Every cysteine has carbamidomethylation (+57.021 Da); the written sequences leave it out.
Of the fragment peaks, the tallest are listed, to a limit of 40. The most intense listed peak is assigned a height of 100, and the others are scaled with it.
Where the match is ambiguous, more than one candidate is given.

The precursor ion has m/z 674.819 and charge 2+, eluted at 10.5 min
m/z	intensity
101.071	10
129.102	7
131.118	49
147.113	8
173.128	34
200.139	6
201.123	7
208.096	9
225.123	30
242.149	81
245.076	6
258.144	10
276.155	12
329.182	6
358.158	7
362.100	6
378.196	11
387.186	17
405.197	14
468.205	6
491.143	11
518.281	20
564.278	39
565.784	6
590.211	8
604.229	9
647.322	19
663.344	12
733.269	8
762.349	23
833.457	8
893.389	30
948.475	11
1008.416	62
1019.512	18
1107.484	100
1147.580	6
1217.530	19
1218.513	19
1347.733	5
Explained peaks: 101.071 immonium Q, 129.102 y1-H2O, 147.113 y1, 225.123 b2-NH3, 242.149 b2, 245.076 int(DE), 258.144 y2-H2O, 276.155 y2, 358.158 int(DEL), 362.100 int(DMD), 387.186 y3-H2O, 405.197 y3, 491.143 int(DMDE), 518.281 y4, 647.322 y5, 762.349 y6, 893.389 y7, 1008.416 y8, 1107.484 y9, 1217.530 y10-H2O, 1218.513 y10-NH3
Leading candidate: LQVDMDELEEK (firm)
Elemental formula: C56H93N13O23S | Monoisotopic mass: 1347.6228 Da | Bonds covered: 9 of 10 | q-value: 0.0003

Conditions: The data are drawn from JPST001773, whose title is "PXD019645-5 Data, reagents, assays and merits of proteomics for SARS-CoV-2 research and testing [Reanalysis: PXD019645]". Digestion protease: trypsin. Run on Orbitrap Fusion Lumos.